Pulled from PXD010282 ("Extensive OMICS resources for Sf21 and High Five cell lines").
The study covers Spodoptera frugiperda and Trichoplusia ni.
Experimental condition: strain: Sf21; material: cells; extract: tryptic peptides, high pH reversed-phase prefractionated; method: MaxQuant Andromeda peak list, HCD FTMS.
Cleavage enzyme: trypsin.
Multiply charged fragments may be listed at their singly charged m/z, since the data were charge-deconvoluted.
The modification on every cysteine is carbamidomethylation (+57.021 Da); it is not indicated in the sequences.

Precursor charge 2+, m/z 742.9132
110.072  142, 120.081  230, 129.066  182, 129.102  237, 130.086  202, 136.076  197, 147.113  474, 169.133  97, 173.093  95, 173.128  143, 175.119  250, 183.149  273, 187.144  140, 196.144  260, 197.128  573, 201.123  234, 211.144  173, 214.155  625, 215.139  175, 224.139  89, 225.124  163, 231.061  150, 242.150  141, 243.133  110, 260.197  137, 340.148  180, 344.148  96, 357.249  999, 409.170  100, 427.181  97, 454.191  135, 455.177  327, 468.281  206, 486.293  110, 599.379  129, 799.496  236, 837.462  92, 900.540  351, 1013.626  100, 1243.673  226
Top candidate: QIDDLTSILEPIK (99%)
Modifications: none
Explained intensity: 80%
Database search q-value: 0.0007
Cleavage: one end was not made by the enzyme
Order not fixed by the main ion series: Q1-I2, S7-I8
Annotated peaks:
110.072  142 n/a, 120.081  230 n/a, 129.066  182 n/a, 129.102  237 y1-18, 130.086  202 y1-17, 136.076  197 n/a, 147.113  474 y1, 169.133  97 n/a, 173.093  95 n/a, 173.128  143 int(SI-28), 175.119  250 n/a, 183.149  273 int(PI-28), 187.144  140 int(LT-28), 196.144  260 n/a, 197.128  573 int(LT-18), 201.123  234 int(SI), 211.144  173 int(PI), 214.155  625 a2, 215.139  175 int(LT), 224.139  89 b2-18, 225.124  163 b2-17, 231.061  150 int(DD), 242.150  141 b2, 243.133  110 int(LE), 260.197  137 y2, 340.148  180 b3-17, 344.148  96 int(IDD), 357.249  999 y3, 409.170  100 n/a, 427.181  97 n/a, 454.191  135 b4-18, 455.177  327 b4-17, 468.281  206 y4-18, 486.293  110 y4, 599.379  129 y5, 799.496  236 y7, 837.462  92 n/a, 900.540  351 y8, 1013.626  100 y9, 1243.673  226 y11